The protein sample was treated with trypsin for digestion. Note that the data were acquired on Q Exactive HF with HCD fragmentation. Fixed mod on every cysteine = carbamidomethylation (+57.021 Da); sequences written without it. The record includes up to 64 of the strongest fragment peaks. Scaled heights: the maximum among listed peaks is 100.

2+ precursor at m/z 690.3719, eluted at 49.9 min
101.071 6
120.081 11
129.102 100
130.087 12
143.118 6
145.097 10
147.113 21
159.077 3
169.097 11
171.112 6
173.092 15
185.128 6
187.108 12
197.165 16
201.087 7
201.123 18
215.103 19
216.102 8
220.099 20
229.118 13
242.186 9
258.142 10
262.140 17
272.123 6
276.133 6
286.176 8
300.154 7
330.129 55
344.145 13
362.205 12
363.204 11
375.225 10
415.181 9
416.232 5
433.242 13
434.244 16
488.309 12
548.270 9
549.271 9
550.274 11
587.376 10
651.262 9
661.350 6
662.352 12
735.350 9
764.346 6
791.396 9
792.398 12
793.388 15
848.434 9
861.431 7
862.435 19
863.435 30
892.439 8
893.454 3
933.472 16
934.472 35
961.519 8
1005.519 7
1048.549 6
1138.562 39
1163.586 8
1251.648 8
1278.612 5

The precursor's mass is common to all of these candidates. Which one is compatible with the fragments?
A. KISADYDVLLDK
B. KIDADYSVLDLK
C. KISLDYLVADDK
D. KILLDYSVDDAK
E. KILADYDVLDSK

Candidate A, KISADYDVLLDK. How many b and y ions match? 12 for A, 10 for B, 5 for C, 4 for D and 4 for E.

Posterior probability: 0.99
Assigned peaks:
129.102,y1-H2O
130.087,y1-NH3
147.113,y1
242.186,b2
262.140,y2
375.225,y3
433.242,y7²⁺
488.309,y4
587.376,y5
793.388,b7
848.434,y7-NH3
892.439,b8
1005.519,b9
1138.562,y10
1251.648,y11